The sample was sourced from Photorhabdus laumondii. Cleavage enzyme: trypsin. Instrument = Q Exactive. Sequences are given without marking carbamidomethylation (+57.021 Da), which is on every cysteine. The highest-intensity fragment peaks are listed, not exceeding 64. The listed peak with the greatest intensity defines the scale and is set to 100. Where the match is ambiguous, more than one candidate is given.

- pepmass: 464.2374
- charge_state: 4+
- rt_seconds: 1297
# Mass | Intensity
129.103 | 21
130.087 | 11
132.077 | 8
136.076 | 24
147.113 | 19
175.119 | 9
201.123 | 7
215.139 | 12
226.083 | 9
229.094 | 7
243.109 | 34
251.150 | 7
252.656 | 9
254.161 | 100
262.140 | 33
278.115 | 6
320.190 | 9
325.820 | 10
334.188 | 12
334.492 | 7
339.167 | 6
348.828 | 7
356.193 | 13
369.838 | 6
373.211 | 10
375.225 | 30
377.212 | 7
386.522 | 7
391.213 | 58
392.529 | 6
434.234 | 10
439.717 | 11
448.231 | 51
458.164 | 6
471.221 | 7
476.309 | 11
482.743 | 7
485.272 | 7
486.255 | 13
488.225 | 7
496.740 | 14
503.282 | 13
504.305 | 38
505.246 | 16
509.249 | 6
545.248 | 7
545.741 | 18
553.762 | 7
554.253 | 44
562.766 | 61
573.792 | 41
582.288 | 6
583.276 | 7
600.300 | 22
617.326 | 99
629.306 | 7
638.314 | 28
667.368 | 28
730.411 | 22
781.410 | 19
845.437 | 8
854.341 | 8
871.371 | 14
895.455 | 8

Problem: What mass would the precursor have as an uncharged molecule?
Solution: Subtract 1.00728 from the m/z and multiply the result by 4: 1852.920 Da.

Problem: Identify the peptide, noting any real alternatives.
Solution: RPHLYNNNDINQLDK
Match probability: 0.99

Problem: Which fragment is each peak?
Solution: y_1-H2O (129.103), y_1-NH3 (130.087), imm(Y) (136.076), y_1 (147.113), internal NN (229.094), internal NQ (243.109), internal HL (251.150), b_4(2+) (252.656), b_2 (254.161), y_2 (262.140), internal YN (278.115), b_5(2+) (334.188), internal INQ (356.193), b_3-H2O (373.211), y_3 (375.225), b_7-NH3(2+) (439.717), b_7(2+) (448.231), internal NNND (458.164), internal DINQ (471.221), a_4 (476.309), y_4-H2O (485.272), y_4-NH3 (486.255), b_8-NH3(2+) (496.740), y_4 (503.282), b_4 (504.305), internal LYNN (505.246), b_9-H2O(2+) (553.762), b_9-NH3(2+) (554.253), b_9(2+) (562.766), y_5-NH3 (600.300), y_5 (617.326), b_5 (667.368), y_6 (730.411), b_6 (781.410), y_7 (845.437), b_7 (895.455)

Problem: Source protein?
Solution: 4-hydroxyphenylacetate 3-monooxygenase, oxygenase component (hpaB, A0A6L9JNE8), residues 503 to 517.

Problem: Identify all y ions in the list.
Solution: y1, y2, y3, y4, y5, y6 and y7.

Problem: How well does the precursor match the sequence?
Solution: The calculated m/z equals 464.2368; accordingly, the error equals +1.3 ppm.